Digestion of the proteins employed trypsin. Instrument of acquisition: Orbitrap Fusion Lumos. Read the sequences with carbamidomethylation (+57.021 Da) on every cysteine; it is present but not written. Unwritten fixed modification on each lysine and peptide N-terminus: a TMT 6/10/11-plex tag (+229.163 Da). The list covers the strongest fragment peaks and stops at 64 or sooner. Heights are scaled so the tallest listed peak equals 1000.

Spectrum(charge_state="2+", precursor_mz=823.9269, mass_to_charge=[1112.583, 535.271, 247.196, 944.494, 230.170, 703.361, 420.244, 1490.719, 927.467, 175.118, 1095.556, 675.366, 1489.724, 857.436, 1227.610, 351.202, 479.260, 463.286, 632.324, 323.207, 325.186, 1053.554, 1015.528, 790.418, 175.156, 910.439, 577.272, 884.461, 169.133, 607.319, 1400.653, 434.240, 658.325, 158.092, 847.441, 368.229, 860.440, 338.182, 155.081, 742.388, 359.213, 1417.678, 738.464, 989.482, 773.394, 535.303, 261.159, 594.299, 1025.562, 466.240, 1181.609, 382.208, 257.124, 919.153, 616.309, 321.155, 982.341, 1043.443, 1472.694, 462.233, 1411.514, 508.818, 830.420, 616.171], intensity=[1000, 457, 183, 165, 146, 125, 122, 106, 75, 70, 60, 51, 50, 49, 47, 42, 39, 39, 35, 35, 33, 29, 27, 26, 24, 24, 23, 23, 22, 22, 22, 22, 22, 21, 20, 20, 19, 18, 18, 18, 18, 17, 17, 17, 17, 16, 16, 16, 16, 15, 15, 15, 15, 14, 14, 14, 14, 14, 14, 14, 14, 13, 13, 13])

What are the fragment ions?
| m/z | ion |
|---|---|
| 1112.583 | y10 |
| 535.271 | b2 |
| 944.494 | y8 |
| 230.170 | intact tag |
| 703.361 | b4 |
| 420.244 | b1 |
| 927.467 | y8-NH3 |
| 175.118 | y1 |
| 1095.556 | y10-NH3 |
| 675.366 | a4 |
| 857.436 | b6 |
| 1227.610 | y11 |
| 351.202 | int(PGPV) |
| 479.260 | int(PGPVQ) |
| 632.324 | b3 |
| 325.186 | int(PVQ) |
| 1053.554 | b8 |
| 1015.528 | y9 |
| 790.418 | y6 |
| 577.272 | y4-NH3 |
| 607.319 | int(PGPVQQ) |
| 158.092 | y1-NH3 |
| 847.441 | y7 |
| 338.182 | y2 |
| 155.081 | int(PG) |
| 773.394 | y6-NH3 |
| 594.299 | y4 |
| 1025.562 | a8 |
| 466.240 | y3 |
| 1181.609 | b9 |
| 382.208 | int(GPVQ) |
| 257.124 | int(QQ) |
| 616.309 | int(PVQQY) |
| 321.155 | y2-NH3 |
| 830.420 | y7-NH3 |

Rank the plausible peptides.
W(kyn)DPAPGPVQQYR
Confidence: high, 90%

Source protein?
Collagen alpha-1(XII) chain (Col12a1, Q60847), residues 1956 to 1967.